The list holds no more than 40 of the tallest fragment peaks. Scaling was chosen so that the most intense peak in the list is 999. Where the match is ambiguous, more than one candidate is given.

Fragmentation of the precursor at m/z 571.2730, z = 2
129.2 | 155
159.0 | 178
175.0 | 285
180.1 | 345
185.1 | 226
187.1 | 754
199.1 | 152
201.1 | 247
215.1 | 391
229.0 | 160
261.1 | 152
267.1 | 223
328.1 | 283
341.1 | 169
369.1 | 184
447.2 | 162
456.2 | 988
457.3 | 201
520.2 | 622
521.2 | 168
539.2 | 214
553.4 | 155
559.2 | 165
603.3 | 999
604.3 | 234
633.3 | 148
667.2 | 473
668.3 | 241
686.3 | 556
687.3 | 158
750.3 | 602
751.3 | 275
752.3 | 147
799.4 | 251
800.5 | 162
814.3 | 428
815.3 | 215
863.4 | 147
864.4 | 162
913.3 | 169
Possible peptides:
#1 DVIM[Oxidation]FPTM[Oxidation]R | 99%
PTMs: oxidation on M4 and oxidation on M8; Elemental formula: C49H80N12O15S2; Matched intensity: 34%; Bond coverage: 5 of 8; From protein: Lysine--tRNA ligase (lysS, Q112I8); Protein's organism: Trichodesmium erythraeum; Measured neutral mass: 1140.531 Da
Fragment annotation: 175.0 [y_1], 520.2 [y_4], 667.2 [y_5], 814.3 [y_6], 215.1 [b_2], 328.1 [b_3], 187.1 [a_2], 447.2 [a_4], 521.2 [y_4 iso1], 668.3 [y_5 iso1], 815.3 [y_6 iso1]

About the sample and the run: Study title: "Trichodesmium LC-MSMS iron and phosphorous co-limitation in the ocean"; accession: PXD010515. Sample origin: Trichodesmium erythraeum IMS101. Proteins were subjected to digestion with trypsin. Mass spectrometer used: Orbitrap Fusion. Low-resolution MS/MS; allow 0.5 m/z on fragment masses.